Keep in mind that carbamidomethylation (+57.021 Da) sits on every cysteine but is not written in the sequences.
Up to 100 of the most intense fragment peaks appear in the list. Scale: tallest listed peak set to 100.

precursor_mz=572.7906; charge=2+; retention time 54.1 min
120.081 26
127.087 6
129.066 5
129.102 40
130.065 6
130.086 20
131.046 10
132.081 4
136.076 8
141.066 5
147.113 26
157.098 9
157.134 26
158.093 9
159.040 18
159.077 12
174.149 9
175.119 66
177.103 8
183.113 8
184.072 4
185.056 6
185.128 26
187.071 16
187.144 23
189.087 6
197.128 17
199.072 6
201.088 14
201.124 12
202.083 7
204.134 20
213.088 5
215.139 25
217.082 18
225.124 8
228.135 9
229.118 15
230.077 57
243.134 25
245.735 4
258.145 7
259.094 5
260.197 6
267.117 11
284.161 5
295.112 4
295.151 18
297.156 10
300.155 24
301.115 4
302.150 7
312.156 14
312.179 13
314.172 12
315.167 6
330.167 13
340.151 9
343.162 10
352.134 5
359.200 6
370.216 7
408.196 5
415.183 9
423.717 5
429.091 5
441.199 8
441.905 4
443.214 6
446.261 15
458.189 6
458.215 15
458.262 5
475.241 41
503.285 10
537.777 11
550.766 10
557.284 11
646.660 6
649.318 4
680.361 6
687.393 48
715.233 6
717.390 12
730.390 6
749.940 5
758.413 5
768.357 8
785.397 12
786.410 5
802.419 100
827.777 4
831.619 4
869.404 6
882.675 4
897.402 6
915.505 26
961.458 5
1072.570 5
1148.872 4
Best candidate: [+43.0058]-DALDIVYHR
ID confidence: firm
Modified residues: carbamylation on the N-terminus
Chemical formula: C50H77N15O16
Precursor error: -0.5 ppm
Share of listed intensity explained: 39%
Source protein: Nebulin (NEB, P20929)
Position in protein: 6983-6991
Species: Homo sapiens
Stretches of unproven order: I5-V6
Peak labels: {"y6+": 802.419, "y1+": 175.119, "b2+": 230.077, "y5+": 687.393, "y3+": 475.241, "y7+": 915.505, "internal ALD": 300.155, "y2-NH3+": 295.151, "b1+": 159.040, "y3-NH3+": 458.215, "y2+": 312.179, "y6-NH3+": 785.397, "y4-NH3+": 557.284, "a1+": 131.046, "b3+": 343.162, "y1-NH3+": 158.093, "imm(Y)": 136.076, "a2+": 202.083, "b4+": 458.189, "a3+": 315.167}

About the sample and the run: Species sampled: Homo sapiens. Experimental condition: clinical group: histologically normal; time: adult; material: esophagus; extract: basic reversed-phase peptide fractionation; method: basic reversed-phase fractionation, LTQ Orbitrap Elite; fraction: 03. The digest was prepared with trypsin. How were the ions fragmented? By HCD.